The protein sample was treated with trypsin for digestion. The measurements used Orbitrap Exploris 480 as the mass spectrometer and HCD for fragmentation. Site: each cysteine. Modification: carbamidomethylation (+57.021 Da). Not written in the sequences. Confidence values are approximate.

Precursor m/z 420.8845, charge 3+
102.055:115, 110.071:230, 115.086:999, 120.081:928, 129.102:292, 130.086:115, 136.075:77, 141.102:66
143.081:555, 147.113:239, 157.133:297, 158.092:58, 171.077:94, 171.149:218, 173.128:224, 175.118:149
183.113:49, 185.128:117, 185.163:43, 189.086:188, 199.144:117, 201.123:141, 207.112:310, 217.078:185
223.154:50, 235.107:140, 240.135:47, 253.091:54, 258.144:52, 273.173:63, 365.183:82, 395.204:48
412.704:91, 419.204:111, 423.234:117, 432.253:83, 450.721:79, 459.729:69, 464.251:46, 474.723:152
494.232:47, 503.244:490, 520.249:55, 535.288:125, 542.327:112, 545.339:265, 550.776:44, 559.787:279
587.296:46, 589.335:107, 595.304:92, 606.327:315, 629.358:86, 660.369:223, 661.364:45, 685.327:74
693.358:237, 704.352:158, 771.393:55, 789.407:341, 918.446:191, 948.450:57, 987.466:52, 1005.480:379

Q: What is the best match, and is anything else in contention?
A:
* AALSEEDIREK (high, 99%)

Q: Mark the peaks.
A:
y(1)+ 147.11
y(3)+ 432.25
y(4)+ 545.34
y(4)++ 273.17
y(5)+ 660.37
y(6)+ 789.41
y(6)++ 395.20
y(7)+ 918.45
y(7)++ 459.73
y(8)+ 1005.48
y(8)++ 503.24
y(9)++ 559.79
y(10)++ 595.30
b(2)+ 143.08
y(1)-H2O+ 129.10
y(1)-NH3+ 130.09
y(2)-H2O+ 258.14
y(6)-H2O+ 771.39
y(7)-H2O++ 450.72
y(8)-H2O+ 987.47
y(9)-H2O++ 550.78
a(2)+ 115.09
int. AL-CO 157.13
int. LS-CO 173.13
int. LS-H2O 183.11
int. AL 185.13
int. LS 201.12
immonium E 102.06
Looks chimeric with: FSAAVM[Oxidation]AK [z=2] - b(2)+ 235.11, y(3)+ 365.18, y(4)+ 464.25, y(5)+ 535.29, y(6)+ 606.33, y(7)+ 693.36